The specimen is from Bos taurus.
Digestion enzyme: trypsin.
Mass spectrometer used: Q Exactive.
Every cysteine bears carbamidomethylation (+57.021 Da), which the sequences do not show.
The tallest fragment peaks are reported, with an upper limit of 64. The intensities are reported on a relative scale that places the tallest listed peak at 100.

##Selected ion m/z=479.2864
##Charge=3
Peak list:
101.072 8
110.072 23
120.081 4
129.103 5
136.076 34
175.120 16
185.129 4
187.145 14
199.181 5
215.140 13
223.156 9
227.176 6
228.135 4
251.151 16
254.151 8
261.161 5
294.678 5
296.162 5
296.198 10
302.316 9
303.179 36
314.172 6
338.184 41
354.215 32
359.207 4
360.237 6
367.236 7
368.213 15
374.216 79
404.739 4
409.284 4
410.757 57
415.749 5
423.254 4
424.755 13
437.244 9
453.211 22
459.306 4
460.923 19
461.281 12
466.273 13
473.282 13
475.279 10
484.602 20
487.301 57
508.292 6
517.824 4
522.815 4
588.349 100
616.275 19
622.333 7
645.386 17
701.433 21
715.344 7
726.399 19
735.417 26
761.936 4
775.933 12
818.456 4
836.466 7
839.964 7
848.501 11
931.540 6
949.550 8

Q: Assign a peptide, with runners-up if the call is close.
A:
1. HLKEGGLLTLAGAR	near certain

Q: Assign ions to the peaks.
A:
  175.120 y1
  303.179 y3
  374.216 y4
  487.301 y5
  588.349 y6
  294.678 y6(2+)
  701.433 y7
  251.151 b2
  508.292 b4
  622.333 b6
  735.417 b7
  368.213 b7(2+)
  848.501 b8
  424.755 b8(2+)
  949.550 b9
  475.279 b9(2+)
  359.207 b7-H2O(2+)
  415.749 b8-H2O(2+)
  931.540 b9-H2O
  466.273 b9-H2O(2+)
  522.815 b10-H2O(2+)
  223.156 a2
  473.282 prec-H2O(3+)
  185.129 int LA
  187.145 int LT-CO
  199.181 int LL-CO
  215.140 int LT
  227.176 int LL
  228.135 int GGL
  110.072 imm H

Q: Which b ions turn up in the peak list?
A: b2, b4, b6, b7, b8 and b9.

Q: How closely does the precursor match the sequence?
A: m/z calculated: 479.2842. Resulting error: +4.6 ppm.

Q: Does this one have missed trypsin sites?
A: 1 missed: after K3.